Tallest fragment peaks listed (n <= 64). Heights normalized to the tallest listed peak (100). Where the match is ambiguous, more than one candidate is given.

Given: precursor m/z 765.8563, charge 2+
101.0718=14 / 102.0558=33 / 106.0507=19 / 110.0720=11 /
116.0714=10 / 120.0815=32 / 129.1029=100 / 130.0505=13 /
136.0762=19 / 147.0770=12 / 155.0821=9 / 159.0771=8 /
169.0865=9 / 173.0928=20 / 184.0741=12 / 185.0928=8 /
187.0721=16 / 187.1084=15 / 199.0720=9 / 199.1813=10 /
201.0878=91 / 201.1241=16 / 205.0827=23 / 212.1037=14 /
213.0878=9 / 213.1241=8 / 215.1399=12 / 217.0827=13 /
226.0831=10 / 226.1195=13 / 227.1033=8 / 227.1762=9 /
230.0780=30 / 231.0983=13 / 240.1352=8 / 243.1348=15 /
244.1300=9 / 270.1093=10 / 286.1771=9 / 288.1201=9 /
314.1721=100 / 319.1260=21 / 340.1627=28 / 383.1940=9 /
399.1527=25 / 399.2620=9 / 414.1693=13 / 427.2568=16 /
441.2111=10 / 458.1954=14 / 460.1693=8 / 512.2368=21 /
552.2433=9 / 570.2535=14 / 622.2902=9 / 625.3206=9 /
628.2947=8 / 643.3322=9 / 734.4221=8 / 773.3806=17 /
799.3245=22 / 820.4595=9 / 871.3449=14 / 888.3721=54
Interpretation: AELLSEPNQTENDA
Confidence in the match: 90%
Runners-up: none close
PTMs: none | Chemical formula: C62H99N17O28 | Precursor mass error: +8.8 ppm | Bonds covered: 6 of 13 | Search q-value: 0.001 | From protein: Somatostatin (Sst, P60041) | Residues the ladder does not order: A1-E2, S5-E6, P7-E11, D13-A14
Peak assignments: 101.0718 = imm. Q, 102.0558 = imm. E, 173.0928 = a2, 187.0721 = y2-H2O, 201.0878 = b2, 205.0827 = y2, 286.1771 = a3, 314.1721 = b3, 319.1260 = y3, 340.1627 = internal PNQ, 399.2620 = a4, 427.2568 = b4, 441.2111 = internal PNQT, 460.1693 = internal TEND, 570.2535 = internal PNQTE, 625.3206 = b6-H2O, 643.3322 = b6, 871.3449 = y8-NH3, 888.3721 = y8

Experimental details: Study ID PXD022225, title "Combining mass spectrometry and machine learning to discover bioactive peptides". Sample from Mus musculus. The sample: material: brain; strain: C57BL/KS; genotype: Lepr db/+; health: lean control; time: age 15 weeks. No protease was added before measurement. Fragmentation was carried out by HCD.